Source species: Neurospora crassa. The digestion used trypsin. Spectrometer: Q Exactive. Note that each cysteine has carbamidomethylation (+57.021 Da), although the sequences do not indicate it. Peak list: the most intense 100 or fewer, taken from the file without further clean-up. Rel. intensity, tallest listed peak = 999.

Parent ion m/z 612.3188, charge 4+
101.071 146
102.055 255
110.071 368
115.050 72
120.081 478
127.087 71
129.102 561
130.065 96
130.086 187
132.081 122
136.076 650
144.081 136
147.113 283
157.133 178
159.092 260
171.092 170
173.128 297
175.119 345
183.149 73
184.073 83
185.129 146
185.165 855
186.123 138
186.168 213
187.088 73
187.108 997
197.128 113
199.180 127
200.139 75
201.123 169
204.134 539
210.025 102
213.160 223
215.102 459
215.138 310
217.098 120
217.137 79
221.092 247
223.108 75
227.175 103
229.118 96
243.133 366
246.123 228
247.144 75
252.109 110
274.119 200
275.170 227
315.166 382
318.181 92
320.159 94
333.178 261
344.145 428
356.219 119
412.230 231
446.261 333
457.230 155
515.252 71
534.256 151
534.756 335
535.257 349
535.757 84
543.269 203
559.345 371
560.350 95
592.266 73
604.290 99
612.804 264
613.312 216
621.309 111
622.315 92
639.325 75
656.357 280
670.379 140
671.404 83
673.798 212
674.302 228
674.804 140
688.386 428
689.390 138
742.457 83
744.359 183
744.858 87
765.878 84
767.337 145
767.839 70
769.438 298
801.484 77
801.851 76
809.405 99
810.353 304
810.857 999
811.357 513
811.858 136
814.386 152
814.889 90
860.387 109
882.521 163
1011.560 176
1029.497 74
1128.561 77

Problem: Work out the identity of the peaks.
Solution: 147.113 = y(1), 204.134 = y(2), 333.178 = y(3), 446.261 = y(4), 559.345 = y(5), 688.386 = y(6), 221.092 = b(2), 320.159 = b(3), 1029.497 = b(9), 515.252 = b(9)++, 1128.561 = b(10), 744.359 = b(15)++, 129.102 = y(1)-H2O, 130.086 = y(1)-NH3, 186.123 = y(2)-H2O, 187.108 = y(2)-NH3, 315.166 = y(3)-H2O, 670.379 = y(6)-H2O, 814.386 = b(17)-H2O++, 344.145 = VED internal, 356.219 = LEL internal, 102.055 = immonium E, 110.071 = immonium H, 136.076 = immonium Y, 560.350 = y(5) isotope, 689.390 = y(6) isotope, 744.858 = b(15)++ isotope, 814.889 = b(17)-H2O++ isotope

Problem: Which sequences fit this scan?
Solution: YGVEDKLSHVSTGGGASLELLEGK
Estimated confidence: secure

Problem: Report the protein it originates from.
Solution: Phosphoglycerate kinase (pgk-1, P38667), residues 383 to 406.

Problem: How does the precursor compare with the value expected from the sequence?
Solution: The theoretical value, m/z 612.3170, yields a relative error of +3.0 ppm.

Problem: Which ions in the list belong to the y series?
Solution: y1, y2, y3, y4, y5 and y6.